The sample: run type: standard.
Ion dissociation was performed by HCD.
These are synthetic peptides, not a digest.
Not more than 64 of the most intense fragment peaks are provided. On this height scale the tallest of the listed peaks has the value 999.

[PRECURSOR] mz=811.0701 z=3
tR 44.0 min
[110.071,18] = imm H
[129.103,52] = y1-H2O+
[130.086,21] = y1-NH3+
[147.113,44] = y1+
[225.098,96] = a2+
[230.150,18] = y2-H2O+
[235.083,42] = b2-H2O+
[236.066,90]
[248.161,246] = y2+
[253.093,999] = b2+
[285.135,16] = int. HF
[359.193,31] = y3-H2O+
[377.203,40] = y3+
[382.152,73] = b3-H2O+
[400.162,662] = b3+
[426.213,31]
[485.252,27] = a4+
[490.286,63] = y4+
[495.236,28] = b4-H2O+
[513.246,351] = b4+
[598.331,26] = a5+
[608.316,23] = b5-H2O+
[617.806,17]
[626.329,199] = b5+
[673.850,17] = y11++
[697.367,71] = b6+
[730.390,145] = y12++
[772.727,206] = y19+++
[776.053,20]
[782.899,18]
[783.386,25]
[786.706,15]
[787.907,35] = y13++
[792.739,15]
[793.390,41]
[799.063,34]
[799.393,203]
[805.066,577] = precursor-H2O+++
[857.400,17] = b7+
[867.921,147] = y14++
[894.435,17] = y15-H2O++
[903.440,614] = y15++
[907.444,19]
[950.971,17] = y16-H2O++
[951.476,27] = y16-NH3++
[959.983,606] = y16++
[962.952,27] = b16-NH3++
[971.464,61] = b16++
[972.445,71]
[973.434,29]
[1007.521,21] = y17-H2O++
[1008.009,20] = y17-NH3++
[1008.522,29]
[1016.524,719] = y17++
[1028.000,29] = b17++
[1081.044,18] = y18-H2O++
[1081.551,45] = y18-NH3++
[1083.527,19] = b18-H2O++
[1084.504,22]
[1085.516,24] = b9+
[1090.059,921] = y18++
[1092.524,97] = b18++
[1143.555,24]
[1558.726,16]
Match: DHFLIAC[Carbamidomethyl]DLLQRENSELETK (confident, 99%)
Elemental formula: C104H167N29O36S
Precursor mass error: +1.5 ppm
Bonds covered: 13 of 19
Observed mass: 2430.188 Da